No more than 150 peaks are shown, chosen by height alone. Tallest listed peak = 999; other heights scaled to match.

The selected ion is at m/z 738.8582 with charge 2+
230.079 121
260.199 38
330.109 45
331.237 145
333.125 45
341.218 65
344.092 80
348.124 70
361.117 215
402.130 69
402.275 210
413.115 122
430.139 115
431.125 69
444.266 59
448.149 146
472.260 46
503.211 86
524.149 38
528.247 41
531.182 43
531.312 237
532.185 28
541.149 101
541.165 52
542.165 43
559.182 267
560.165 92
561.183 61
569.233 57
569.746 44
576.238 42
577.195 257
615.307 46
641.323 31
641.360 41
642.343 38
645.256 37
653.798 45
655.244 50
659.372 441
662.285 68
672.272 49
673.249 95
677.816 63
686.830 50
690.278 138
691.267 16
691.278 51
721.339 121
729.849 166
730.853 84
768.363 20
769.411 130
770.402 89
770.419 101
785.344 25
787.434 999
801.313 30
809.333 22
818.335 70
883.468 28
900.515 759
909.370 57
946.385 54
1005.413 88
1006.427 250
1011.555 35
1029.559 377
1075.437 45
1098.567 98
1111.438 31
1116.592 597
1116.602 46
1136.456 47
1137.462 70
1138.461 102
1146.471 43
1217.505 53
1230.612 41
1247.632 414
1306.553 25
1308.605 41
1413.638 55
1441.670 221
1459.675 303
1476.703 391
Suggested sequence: DNMSEIQQEAAIK
Certainty: 99%
Mods: none; Molecular formula: C60H101N17O24S; Precursor error: +6.3 ppm; Explained intensity: 72%; Bond coverage: 10 of 12; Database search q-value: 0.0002; Order not fixed by the main ion series: D1-N2, I12-K13
Peak assignments: 787.43 y7, 900.52 y8, 1116.59 y10, 659.37 y6, 1247.63 y11, 1476.70 precursor, 1029.56 y9, 559.18 b5-H2O, 577.20 b5, 531.31 y5, 361.12 b3, 402.28 y4, 729.85 precursor-H2O(2+), 448.15 b4, 331.24 y3, 690.28 b6, 769.41 y7-H2O, 230.08 b2, 430.14 b4-H2O, 770.42 y7-H2O 13C, 1098.57 y10-H2O, 673.25 b6-NH3, 560.17 b5-NH3, 770.40 y7-NH3, 344.09 b3-NH3, 818.34 b7, 348.12 internal MSE, 431.13 b4-NH3, 662.29 a6, 946.39 b8, 1217.51 b11, 691.28 b6 13C, 672.27 b6-H2O, 615.31 y11-H2O(2+), 333.13 a3, 330.11 internal MSE-H2O, 1075.44 b9, 1146.47 b10, 1230.61 y11-NH3, 641.36 y6-H2O, 260.20 y2, 642.34 y6-NH3, 1011.56 y9-H2O, 801.31 b7-NH3

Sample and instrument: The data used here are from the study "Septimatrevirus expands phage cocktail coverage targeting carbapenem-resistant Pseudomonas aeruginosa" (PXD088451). Proteolytic enzyme: trypsin. Instrument for these spectra: timsTOF HT.